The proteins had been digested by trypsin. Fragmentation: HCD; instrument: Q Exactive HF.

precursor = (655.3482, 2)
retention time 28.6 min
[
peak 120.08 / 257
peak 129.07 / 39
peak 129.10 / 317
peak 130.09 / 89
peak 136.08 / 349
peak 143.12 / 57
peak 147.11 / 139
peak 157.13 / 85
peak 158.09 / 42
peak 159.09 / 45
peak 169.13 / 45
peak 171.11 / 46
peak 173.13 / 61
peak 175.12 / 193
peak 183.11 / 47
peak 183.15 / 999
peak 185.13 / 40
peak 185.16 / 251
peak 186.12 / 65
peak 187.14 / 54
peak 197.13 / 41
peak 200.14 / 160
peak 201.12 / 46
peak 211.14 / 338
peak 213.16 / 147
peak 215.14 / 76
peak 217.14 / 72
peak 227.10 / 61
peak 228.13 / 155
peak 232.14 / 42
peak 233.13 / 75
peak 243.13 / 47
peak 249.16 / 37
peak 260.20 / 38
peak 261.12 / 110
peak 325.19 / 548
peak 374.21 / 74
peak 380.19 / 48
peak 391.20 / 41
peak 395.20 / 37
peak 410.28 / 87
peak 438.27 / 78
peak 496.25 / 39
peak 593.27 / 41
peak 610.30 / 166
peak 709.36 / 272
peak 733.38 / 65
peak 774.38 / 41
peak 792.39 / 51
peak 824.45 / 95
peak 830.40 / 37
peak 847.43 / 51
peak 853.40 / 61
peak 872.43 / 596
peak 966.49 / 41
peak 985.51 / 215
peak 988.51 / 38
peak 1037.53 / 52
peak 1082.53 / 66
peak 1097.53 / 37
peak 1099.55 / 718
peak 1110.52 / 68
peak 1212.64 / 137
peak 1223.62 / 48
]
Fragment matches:
* 175.12 = y1 +R
* 232.14 = y2 +G
* 395.20 = y3 +Y
* 496.25 = y4 +T
* 610.30 = y5 +N
* 709.36 = y6 +V
* 872.43 = y7 +Y
* 985.51 = y8 +I
* 1099.55 = y9 +N
* 1212.64 = y10 +I
* 211.14 = b2 +PI
* 325.19 = b3 +N
* 438.27 = b4 +I
* 158.09 = y1-NH3
* 593.27 = y5-NH3
* 1082.53 = y9-NH3
* 183.15 = a2
* 410.28 = a4
* 200.14 = internal-IN-CO
* 228.13 = internal-IN
* 391.20 = internal-NIY
* 136.08 = Y immonium
Ranked matches:
#1 PINIYVNTYGR - very high, 99%
Modifications: none; Chemical formula: C60H92N16O17; Monoisotopic mass: 1308.6826 Da; Precursor mass error: -0.6 ppm; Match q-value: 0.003; Precursor neutral mass: 1308.682 Da